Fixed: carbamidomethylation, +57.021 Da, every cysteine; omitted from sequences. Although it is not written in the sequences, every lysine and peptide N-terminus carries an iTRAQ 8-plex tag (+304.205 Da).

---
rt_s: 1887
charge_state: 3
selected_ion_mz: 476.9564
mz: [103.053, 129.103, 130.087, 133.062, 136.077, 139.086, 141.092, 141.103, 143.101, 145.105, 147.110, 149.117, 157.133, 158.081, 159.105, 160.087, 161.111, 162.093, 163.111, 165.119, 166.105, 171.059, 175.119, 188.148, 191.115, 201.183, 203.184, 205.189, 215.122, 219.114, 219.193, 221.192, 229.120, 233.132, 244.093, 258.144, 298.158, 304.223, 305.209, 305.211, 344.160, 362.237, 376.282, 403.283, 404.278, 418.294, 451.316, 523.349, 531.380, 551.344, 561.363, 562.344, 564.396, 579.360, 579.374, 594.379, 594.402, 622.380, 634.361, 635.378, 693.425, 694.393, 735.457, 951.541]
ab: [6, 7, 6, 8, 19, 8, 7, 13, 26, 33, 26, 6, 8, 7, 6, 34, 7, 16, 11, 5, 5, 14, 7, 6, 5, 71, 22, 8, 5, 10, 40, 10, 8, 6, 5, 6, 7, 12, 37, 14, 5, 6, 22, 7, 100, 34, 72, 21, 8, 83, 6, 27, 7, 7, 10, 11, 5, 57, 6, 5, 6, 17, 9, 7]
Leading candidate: VFALDQK - very high
Molecular formula: C52[13C]14H109N15[15N]2O17 | Calculated monoisotopic mass: 1427.8598 Da | Error: -8.7 ppm | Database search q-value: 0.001 | Observed mass: 1427.847 Da | Stretches of unproven order: none
Fragment matches: 305.209 [cleaved tag] | 376.282 [a1] | 404.278 [b1] | 451.316 [y1] | 523.349 [a2] | 551.344 [b2] | 561.363 [y2-H2O] | 562.344 [y2-NH3] | 579.374 [y2] | 594.402 [a3] | 622.380 [b3] | 694.393 [y3] | 735.457 [b4]

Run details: The sample originates from Mus musculus. Recorded for this sample: material: cultured fibroblast cells; time: 24 h treatment; medium: DMEM with 10% fetal bovine serum; mixed in run: normal NIH-3T3 and Ras-transformed NIH-3T3 cells treated with vehicle (DMSO), geldanamycin, PU-H71 or pochoxime A. Enzyme used for proteolysis: trypsin. These spectra were measured on TripleTOF 5600.